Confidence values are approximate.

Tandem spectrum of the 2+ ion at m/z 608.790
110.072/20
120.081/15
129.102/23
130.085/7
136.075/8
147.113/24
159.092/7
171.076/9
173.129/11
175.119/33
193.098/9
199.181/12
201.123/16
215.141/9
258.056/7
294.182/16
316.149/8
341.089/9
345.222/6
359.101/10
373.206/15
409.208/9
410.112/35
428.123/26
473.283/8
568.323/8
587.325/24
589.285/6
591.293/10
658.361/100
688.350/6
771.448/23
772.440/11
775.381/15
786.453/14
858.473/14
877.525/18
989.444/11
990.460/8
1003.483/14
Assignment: C(+57.02)N(-17.03)TSIANQAVR
Conf.: medium, 75%
Could also be: none found
Precursor neutral mass: 1215.565 Da
Identified fragments: 658.361 y6, 175.119 y1, 428.123 b4-H2O, 587.325 y5, 771.448 y7, 201.123 internal SI, 373.206 internal TSIA, 858.473 y8, 173.129 internal SI-CO, 359.101 b3, 341.089 b3-H2O, 473.283 y4, 258.056 b2, 345.222 y3

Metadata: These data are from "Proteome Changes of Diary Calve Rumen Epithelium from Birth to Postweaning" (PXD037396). The sample analysed here came from Bos taurus. Conditions of this sample: strain: Holstein; material: rumen epithelium. Digestion enzyme: trypsin. How were the spectra acquired? On Q Exactive HF, using HCD.